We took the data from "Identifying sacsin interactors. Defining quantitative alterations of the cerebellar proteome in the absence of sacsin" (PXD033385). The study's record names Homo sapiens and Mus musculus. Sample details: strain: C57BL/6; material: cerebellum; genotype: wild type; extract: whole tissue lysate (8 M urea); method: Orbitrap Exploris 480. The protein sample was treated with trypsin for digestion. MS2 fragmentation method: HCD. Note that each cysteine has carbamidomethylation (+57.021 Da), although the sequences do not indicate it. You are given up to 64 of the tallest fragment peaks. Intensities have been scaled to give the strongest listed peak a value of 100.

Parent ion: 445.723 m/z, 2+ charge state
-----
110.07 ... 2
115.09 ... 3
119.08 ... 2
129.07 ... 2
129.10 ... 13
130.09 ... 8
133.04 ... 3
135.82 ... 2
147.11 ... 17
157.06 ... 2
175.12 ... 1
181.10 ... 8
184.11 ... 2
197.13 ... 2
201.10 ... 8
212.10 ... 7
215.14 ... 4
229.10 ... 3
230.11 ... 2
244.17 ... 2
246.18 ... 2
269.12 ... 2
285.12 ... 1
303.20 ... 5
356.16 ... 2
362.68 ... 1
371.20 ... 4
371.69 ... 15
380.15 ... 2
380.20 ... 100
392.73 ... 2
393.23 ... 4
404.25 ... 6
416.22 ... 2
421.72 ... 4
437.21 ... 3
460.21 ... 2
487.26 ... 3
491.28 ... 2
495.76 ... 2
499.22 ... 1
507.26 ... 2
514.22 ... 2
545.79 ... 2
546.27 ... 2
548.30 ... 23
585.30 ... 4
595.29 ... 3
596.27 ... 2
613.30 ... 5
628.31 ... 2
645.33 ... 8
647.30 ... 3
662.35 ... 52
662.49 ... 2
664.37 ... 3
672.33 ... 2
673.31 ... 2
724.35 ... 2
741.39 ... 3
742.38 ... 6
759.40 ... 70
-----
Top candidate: MPNGSTGVK
Probability: 99%
Lower-ranked matches: none
Modifications: none | Source protein: Heat shock 70 kDa protein 4L (Hspa4l, P48722) | Location: 94-102 | Taxon: Mus musculus | Neutral mass: 889.431 Da | Order taken from the database: none
Fragment assignments:
380.20 y8^2+
759.40 y8
662.35 y7
548.30 y6
147.11 y1
371.69 y8-17^2+
129.10 y1-18
130.09 y1-17
645.33 y7-17
201.10 a2
212.10 internal PN
742.38 y8-17
404.25 y4
303.20 y3
371.20 y8-18^2+
437.21 prec-17^2+
741.39 y8-18
229.10 b2
514.22 internal PNGSTG
246.18 y2
269.12 internal PNG
491.28 y5
184.11 internal PN-28
356.16 internal PNGS